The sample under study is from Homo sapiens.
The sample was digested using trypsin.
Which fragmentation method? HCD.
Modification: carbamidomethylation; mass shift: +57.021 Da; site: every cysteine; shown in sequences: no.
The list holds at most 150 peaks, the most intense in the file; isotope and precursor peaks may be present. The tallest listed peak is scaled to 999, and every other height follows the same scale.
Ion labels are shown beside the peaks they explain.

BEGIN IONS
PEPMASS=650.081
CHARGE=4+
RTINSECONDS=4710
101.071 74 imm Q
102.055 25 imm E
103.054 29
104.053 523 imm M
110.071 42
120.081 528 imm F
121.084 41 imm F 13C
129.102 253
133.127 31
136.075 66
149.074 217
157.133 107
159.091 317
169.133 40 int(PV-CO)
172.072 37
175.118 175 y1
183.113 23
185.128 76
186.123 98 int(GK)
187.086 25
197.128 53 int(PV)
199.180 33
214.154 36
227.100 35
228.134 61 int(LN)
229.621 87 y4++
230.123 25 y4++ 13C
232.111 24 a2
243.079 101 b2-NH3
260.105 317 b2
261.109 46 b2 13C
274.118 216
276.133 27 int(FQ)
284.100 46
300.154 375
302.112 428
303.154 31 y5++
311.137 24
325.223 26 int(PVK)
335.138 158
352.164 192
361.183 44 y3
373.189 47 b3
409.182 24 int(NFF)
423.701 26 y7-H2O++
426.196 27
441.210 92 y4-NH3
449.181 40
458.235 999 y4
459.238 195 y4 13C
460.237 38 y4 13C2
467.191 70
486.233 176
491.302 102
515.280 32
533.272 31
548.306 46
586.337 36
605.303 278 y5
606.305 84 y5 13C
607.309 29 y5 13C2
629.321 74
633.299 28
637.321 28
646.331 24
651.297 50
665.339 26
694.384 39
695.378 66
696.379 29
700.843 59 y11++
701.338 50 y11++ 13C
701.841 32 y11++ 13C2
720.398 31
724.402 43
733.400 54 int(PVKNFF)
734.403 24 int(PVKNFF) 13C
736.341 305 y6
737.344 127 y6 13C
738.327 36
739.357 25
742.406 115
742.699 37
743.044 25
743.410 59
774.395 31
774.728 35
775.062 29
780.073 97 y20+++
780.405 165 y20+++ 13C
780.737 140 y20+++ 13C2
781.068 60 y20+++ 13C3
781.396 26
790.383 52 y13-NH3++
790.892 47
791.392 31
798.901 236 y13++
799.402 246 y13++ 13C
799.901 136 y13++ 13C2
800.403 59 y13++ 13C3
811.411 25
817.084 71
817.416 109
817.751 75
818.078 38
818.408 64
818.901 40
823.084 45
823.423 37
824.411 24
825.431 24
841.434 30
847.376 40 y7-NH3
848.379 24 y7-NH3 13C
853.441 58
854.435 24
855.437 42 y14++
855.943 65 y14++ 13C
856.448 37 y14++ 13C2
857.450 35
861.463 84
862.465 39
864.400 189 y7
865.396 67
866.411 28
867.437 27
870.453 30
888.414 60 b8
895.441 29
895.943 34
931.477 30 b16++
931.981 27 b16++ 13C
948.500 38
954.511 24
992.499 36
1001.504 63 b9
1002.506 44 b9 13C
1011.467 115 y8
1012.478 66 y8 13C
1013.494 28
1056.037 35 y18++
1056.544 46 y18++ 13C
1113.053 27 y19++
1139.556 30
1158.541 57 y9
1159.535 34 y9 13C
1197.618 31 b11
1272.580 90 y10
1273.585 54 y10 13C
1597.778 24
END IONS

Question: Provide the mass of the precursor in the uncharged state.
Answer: 2596.295 Da, the result of (m/z minus 1.00728) times 4.

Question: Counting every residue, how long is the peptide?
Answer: It contains 22 residues.

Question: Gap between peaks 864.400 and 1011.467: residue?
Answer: Between the peaks lies a gap of 147.067, matching phenylalanine (F), for which the residue mass is 147.068.

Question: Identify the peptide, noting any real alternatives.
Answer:
* MQLNSEGKIPVKNFFQMFPADR, almost certain

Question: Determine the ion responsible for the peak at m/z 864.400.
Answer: Peak at m/z 864.400, assigned y7: the last 7 residues (QMFPADR), charge 1+.

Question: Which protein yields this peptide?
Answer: 1-phosphatidylinositol 4,5-bisphosphate phosphodiesterase beta-2 (PLCB2, Q00722), residues 157 to 178.

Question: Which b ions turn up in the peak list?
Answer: b2, b3, b8, b9, b11 and b16.

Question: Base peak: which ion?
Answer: The peak at m/z 458.235 is assigned to y4, which represents the last 4 residues (PADR), charge 1+.